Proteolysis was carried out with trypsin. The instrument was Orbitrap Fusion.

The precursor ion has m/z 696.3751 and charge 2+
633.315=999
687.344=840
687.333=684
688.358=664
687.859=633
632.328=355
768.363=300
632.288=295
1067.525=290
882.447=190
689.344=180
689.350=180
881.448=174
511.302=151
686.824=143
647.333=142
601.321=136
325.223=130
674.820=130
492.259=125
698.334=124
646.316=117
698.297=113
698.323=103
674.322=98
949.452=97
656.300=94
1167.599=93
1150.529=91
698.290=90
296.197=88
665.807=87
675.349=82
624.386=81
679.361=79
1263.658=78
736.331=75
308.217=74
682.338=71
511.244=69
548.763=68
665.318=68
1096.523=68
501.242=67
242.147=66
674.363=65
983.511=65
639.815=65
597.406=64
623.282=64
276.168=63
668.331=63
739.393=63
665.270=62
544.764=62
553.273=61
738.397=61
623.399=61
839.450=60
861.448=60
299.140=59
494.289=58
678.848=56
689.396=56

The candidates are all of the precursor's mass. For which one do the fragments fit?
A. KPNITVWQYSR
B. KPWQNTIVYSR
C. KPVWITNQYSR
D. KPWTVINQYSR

Answer: C, KPVWITNQYSR.

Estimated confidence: high
Ion assignments:
* 688.358 = precursor-NH3(2+) isotope
* 687.859 = precursor-NH3(2+)
* 632.328 = y10(2+)
* 768.363 = y6
* 1067.525 = y8
* 882.447 = y7 isotope
* 881.448 = y7
* 511.302 = b4
* 325.223 = b3
* 624.386 = b5
* 1263.658 = y10
* 553.273 = y4